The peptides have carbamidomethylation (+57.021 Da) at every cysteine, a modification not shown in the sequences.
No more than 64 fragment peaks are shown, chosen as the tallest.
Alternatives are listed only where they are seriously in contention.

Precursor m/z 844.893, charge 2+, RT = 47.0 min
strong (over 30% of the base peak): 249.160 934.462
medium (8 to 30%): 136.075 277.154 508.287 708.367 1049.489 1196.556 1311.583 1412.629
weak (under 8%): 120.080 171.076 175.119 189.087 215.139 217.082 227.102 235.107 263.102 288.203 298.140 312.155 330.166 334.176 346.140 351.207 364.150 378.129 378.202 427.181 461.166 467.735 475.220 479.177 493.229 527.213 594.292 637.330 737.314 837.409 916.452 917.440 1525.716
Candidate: YLTDFDPEAEGYLR, 99%
Modifications: none | Formula: C77H109N17O26 | Calculated mass: 1687.7730 Da | Intensity explained: 98% | Bonds covered: 12 of 13
Marked peaks: 934.462 is y8+, 249.160 is a2+, 136.075 is imm. Y, 1412.629 is y12+, 1049.489 is y9+, 277.154 is b2+, 1196.556 is y10+, 1311.583 is y11+, 708.367 is y6+, 508.287 is y4+, 217.082 is internal TD, 479.177 is internal TDFD, 467.735 is y8++, 175.119 is y1+, 120.080 is imm. F, 364.150 is internal TDF, 637.330 is y5+, 263.102 is internal DF, 837.409 is y7+, 378.202 is b3+, 917.440 is y8-NH3+, 493.229 is b4+, 189.087 is internal TD-CO, 215.139 is internal LT, 330.166 is internal LTD, 227.102 is internal PE, 737.314 is b6-H2O+, 475.220 is b4-H2O+, 916.452 is y8-H2O+, 378.129 is internal DFD, 312.155 is internal LTD-H2O, 298.140 is internal PEA, 235.107 is internal DF-CO, 288.203 is y2+, 334.176 is internal GYL, 346.140 is internal TDF-H2O, 1525.716 is y13+, 427.181 is internal PEAE

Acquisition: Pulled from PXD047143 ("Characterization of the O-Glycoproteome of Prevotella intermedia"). organism=Prevotella intermedia ATCC 25611 = DSM 20706. Conditions of this sample: strain: ATCC 25611. Digestion: trypsin. Instrument: Orbitrap Fusion Lumos.